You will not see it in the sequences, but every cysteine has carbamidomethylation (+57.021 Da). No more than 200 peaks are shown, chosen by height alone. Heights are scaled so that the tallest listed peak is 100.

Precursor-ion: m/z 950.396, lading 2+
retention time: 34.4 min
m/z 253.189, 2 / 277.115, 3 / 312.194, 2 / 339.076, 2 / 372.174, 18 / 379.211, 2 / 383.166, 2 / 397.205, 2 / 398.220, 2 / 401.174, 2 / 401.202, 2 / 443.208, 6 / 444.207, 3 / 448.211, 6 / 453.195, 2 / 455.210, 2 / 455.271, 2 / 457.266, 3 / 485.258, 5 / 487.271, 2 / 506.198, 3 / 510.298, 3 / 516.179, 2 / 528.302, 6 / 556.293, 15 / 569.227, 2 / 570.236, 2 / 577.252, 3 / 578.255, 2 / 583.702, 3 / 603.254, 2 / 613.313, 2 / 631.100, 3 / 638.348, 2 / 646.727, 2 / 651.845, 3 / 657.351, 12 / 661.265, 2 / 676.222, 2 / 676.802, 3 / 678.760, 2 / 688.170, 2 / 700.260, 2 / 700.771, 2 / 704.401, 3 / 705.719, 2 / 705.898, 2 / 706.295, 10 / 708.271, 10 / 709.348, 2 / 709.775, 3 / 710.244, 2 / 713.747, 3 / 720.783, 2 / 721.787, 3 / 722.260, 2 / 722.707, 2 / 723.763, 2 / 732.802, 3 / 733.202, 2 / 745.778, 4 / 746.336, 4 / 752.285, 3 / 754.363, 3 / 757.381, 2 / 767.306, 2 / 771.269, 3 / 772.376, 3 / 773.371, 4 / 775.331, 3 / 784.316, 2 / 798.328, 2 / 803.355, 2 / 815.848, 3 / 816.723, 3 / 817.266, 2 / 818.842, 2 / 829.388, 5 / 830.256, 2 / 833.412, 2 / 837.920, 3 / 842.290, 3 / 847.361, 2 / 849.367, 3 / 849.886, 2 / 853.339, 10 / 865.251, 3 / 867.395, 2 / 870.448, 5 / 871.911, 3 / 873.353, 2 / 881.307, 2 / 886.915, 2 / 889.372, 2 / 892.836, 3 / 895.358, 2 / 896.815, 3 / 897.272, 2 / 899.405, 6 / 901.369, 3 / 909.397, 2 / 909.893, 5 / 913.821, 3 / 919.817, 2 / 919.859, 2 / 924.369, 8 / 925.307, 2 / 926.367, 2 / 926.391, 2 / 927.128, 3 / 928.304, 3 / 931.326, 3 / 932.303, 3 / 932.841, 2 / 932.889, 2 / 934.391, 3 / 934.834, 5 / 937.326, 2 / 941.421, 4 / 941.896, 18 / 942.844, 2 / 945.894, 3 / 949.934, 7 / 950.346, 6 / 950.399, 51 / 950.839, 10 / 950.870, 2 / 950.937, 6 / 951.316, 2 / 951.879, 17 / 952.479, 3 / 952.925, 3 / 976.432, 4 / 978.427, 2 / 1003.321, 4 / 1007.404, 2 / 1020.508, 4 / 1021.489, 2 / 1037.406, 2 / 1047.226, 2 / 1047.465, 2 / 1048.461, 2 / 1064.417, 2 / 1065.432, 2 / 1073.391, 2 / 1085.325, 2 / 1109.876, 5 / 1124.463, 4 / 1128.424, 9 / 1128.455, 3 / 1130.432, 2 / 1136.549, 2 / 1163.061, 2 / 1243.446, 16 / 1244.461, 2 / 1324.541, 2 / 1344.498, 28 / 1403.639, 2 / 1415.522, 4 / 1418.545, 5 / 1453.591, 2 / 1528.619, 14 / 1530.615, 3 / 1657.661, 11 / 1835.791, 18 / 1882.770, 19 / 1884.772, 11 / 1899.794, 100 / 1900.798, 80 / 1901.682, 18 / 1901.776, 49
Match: LEELATDGM[+15.9949]AM[+15.9949]EEADSR
Assignment confidence: 99%
PTMs: oxidation on M9 and oxidation on M11
Explained intensity: 49%
Cleavages seen: 12 of 16
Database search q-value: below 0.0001
Measured neutral mass: 1898.777 Da
Residues the ladder does not order: L1-E2, A14-R17
Labelled peaks:
* 372.17 = b3
* 401.20 = internal-LATD
* 443.21 = internal-EELA
* 444.21 = internal-EELA iso1
* 448.21 = y4
* 457.27 = a4
* 485.26 = b4
* 528.30 = a5
* 556.29 = b5
* 577.25 = y5
* 578.26 = y5 iso1
* 657.35 = b6
* 706.30 = y6
* 708.27 = y13++
* 754.36 = b7-H2O
* 772.38 = b7
* 829.39 = b8
* 853.34 = y7
* 924.37 = y8
* 941.90 = precursor-NH3++
* 950.40 = precursor++
* 976.43 = b9
* 1007.40 = y9-CH4SO
* 1047.47 = b10
* 1048.46 = b10 iso1
* 1128.42 = y10
* 1243.45 = y11
* 1344.50 = y12
* 1415.52 = y13
* 1528.62 = y14
* 1657.66 = y15
* 1899.79 = precursor
* 1900.80 = precursor iso1

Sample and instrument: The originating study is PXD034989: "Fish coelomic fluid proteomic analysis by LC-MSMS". Digestion was done with trypsin. The peptides were measured on timsTOF Pro.